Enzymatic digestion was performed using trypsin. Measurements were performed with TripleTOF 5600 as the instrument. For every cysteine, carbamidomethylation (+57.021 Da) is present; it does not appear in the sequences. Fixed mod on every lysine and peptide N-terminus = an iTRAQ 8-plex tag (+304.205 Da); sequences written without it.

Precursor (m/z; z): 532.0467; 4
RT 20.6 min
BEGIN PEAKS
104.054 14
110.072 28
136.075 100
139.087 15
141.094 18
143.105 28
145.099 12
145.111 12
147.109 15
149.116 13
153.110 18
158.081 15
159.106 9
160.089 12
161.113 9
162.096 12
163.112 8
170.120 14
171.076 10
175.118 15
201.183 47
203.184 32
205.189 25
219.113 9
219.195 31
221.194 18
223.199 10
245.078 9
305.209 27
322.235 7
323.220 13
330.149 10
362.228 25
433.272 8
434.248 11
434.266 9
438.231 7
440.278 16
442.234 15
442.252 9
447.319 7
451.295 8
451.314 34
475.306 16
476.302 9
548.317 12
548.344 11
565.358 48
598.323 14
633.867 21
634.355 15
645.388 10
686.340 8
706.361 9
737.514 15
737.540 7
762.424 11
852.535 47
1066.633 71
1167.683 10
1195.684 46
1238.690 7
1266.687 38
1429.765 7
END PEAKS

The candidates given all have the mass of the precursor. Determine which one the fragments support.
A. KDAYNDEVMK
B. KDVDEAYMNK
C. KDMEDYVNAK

B
Matching the b and y ions to the spectrum gives 3 for A, 9 for B and 3 for C.

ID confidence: almost certain, 99%
Ions assigned: imm(M) at 104.054, imm(Y) at 136.075, cleaved tag at 305.209, y(1) at 451.314, b(3)^2 at 476.302, y(2)-NH3 at 548.344, y(2) at 565.358, b(6)^2 at 633.867, b(1) at 737.514, b(2) at 852.535, b(4) at 1066.633, a(5) at 1167.683, b(5) at 1195.684, b(7) at 1429.765